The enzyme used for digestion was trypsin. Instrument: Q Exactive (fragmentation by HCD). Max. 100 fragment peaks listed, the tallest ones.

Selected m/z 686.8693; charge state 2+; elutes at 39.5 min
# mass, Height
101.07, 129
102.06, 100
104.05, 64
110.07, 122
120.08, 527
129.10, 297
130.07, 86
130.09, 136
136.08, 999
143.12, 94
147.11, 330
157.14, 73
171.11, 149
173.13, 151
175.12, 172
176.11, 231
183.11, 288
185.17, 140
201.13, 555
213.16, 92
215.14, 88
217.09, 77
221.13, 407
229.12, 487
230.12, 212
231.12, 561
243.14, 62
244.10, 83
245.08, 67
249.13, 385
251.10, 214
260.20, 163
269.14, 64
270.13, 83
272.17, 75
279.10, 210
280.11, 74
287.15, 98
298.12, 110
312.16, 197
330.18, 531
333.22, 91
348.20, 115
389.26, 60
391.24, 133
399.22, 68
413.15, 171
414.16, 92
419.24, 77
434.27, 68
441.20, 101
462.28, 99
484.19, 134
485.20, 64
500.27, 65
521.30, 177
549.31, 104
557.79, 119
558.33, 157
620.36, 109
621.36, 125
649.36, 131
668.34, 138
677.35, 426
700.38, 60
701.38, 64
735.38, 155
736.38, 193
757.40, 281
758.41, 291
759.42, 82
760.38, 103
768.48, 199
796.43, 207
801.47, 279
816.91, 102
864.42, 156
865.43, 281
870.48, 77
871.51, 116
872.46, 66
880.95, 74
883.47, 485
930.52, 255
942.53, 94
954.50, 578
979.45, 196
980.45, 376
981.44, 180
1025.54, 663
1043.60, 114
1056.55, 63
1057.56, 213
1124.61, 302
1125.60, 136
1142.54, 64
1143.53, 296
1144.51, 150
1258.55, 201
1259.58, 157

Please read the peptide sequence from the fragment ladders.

Neutral mass 1371.724 Da (precursor m/z 686.8693, 2+).

From the C-terminus, the y series, with water plus one proton (19.018) as its origin:
y1 147.11: +128.09 = K
y3 333.22: +186.11 = tentatively S + V, order unknown
y4 434.27: +101.05 = T
y5 521.30: +87.03 = S
y6 649.36: +128.06 = Q
y7 796.43: +147.07 = F
y8 883.47: +87.04 = S
y9 954.50: +71.03 = A
y10 1025.54: +71.04 = A
y11 1124.61: +99.07 = V
From the end of the y ladder to the whole peptide (MH+): 248.12 = tentatively F + T, order unknown

With a proton (1.007) as the starting point, the b ladder from the N-terminus reads:
b2 249.13: +248.12 = tentatively F + T, order unknown
b3 348.20: +99.07 = V
b4 419.24: +71.04 = A

These singly charged ions give only part of the sequence: <gap 248.12>VAASFQST<gap 186.11>K.

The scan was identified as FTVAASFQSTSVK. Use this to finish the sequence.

FT accounts for the 248.12 gap (calc. 248.116).
SV accounts for the 186.11 gap (calc. 186.100).
Total: 1371.703 Da calculated, 1371.724 Da from the precursor.

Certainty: 0.99
Identified fragments:
- 101.07: imm(Q)
- 120.08: imm(F)
- 129.10: y1-H2O
- 130.09: y1-NH3
- 147.11: y1
- 221.13: a2
- 231.12: b2-H2O
- 249.13: b2
- 330.18: b3-H2O
- 333.22: y3
- 348.20: b3
- 391.24: a4
- 419.24: b4
- 434.27: y4
- 521.30: y5
- 649.36: y6
- 796.43: y7
- 883.47: y8
- 954.50: y9
- 1025.54: y10
- 1124.61: y11